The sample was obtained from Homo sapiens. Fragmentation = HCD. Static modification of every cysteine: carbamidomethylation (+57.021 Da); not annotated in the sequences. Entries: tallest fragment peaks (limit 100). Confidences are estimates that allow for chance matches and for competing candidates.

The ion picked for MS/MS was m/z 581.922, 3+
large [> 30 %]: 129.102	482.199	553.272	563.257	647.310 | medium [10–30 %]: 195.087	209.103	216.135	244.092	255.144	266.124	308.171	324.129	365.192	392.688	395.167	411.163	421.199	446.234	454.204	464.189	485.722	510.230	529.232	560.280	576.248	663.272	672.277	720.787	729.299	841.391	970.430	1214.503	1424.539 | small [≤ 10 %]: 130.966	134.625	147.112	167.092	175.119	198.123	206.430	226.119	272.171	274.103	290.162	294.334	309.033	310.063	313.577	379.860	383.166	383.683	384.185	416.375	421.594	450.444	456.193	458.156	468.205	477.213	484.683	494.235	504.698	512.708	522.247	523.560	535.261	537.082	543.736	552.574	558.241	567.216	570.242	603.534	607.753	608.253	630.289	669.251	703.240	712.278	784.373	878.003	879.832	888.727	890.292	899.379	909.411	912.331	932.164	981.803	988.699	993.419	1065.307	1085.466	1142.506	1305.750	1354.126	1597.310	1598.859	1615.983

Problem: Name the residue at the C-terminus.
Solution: R, arginine.

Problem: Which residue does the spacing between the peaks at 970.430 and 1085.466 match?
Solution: Observed difference: 115.036. Matching residue: aspartate (D). Residue mass: 115.027.

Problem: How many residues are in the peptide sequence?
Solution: It has 16 residues.

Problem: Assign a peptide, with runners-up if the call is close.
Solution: ASKNEEDEGHSNSSPR (prob. 99%)

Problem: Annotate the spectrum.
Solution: 175.119 y(1); 255.144 y(2)-17; 272.171 y(2); 324.129 int(EGH); 383.683 y(7)-18(2+); 384.185 b(4)-17; 392.688 y(7)(2+); 411.163 int(EGHS); 421.199 y(8)(2+); 446.234 y(4); 485.722 y(9)(2+); 529.232 y(14)(3+); 558.241 y(15)(3+); 560.280 y(5); 576.248 precursor-17(3+); 607.753 y(11)(2+); 608.253 y(11)(2+)+i; 630.289 y(6)-17; 647.310 y(6); 663.272 y(12)-18(2+); 672.277 y(12)(2+); 720.787 y(13)-17(2+); 729.299 y(13)(2+); 784.373 y(7); 841.391 y(8); 970.430 y(9); 1085.466 y(10); 1214.503 y(11)